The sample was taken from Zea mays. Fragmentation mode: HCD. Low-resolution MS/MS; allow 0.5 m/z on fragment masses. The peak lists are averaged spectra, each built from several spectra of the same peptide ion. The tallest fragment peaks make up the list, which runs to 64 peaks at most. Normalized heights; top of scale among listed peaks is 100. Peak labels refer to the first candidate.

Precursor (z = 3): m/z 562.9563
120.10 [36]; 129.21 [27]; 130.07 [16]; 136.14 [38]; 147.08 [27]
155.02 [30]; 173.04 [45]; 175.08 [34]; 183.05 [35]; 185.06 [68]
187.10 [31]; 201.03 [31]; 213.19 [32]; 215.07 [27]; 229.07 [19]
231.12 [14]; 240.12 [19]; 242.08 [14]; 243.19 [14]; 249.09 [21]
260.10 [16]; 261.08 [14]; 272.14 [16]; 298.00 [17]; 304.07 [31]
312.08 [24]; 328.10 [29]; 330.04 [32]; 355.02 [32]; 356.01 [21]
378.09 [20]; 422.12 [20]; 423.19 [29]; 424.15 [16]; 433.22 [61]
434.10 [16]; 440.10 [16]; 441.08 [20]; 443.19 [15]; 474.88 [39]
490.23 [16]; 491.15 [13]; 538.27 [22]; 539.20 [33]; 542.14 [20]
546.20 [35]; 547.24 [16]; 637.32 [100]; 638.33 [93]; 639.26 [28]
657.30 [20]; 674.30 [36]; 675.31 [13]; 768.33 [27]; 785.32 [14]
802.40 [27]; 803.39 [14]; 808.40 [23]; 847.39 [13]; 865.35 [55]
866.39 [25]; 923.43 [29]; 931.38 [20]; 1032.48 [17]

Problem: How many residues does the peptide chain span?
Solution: Residues: 14.

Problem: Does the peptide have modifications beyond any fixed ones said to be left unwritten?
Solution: No reportable modification.

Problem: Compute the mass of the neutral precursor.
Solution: It is 1685.847 Da, since (m/z − 1.00728) × 3 gives that value.

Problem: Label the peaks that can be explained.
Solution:
175.08 → y1
185.06 → a2
213.19 → b2
304.07 → y2
328.10 → b3
433.22 → y3
434.10 → y3 13C
443.19 → b8 2+
542.14 → b5
546.20 → y4
547.24 → y4 13C
637.32 → b6-H2O
657.30 → y5-NH3
674.30 → y5
675.31 → y5 13C
785.32 → y6-NH3 or y13-H2O 2+
802.40 → y6
803.39 → y6 13C
931.38 → y7
1032.48 → y8

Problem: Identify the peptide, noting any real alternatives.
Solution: VIDVDLTEQQLEER (prob. 99%)

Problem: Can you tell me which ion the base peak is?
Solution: m/z 637.32, ion b6-H2O, the first 6 residues (VIDVDL), charge 1+ after loss of water.